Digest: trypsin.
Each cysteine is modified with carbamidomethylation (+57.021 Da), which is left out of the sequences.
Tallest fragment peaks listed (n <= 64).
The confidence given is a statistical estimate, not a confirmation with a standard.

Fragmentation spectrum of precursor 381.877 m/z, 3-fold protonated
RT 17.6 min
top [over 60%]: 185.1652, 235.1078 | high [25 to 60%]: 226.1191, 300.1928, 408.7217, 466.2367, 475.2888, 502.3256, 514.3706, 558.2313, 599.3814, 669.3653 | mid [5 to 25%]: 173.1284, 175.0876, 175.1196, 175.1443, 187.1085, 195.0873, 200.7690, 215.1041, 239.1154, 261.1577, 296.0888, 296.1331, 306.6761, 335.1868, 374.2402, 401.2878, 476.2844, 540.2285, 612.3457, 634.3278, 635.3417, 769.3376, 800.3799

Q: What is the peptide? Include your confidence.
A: LVDFGHTLNK [0.99]

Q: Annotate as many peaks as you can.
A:
  185.1652 a2
  187.1085 int(VD-CO)
  195.0873 int(GH)
  215.1041 int(VD)
  239.1154 int(HT)
  261.1577 y2
  296.1331 int(GHT)
  300.1928 a3
  306.6761 y5++
  335.1868 y6++
  374.2402 y3
  408.7217 y7++
  466.2367 y8++
  475.2888 y4
  612.3457 y5
  669.3653 y6

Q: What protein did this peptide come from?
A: Lymphocyte antigen 6E (G9K903, Mustela putorius), residues 60 to 69; it is shared, with other genes numbering 1.